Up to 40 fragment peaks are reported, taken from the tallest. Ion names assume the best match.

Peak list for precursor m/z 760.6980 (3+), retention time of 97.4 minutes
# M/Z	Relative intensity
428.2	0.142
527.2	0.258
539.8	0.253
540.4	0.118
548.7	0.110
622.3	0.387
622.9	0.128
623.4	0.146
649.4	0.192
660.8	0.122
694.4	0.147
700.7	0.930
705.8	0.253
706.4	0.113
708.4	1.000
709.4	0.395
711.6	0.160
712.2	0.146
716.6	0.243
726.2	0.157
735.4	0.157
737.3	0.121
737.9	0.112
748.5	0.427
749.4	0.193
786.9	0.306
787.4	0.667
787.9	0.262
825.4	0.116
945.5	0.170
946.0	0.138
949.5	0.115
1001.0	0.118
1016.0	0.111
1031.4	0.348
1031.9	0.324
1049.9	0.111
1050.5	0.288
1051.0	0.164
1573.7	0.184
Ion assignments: b9++ (622.3); b3+ (649.4); y7+ (708.4); y7+ isotope (709.4); b11++ (737.3); b4+ (748.5); b4+ isotope (749.4); b12++ (787.4); b7+ (949.5); b18++ (1050.5)
Assignment: (+304.21)-C(+57.02)ALVGGSFFDDVPTGGDVY
ID confidence: 60%
Other possibilities: none close
Measured neutral mass: 2279.072 Da

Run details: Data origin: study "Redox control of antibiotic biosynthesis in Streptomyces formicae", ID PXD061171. The specimen is from Streptomyces formicae. Sample details: material: whole-cell biomass; medium: SFM agar; time: 5 days growth. The proteins were cleaved with trypsin. Precursors were fragmented using CID; instrument: Orbitrap Eclipse. MS2 resolution: low (0.5 m/z tolerance).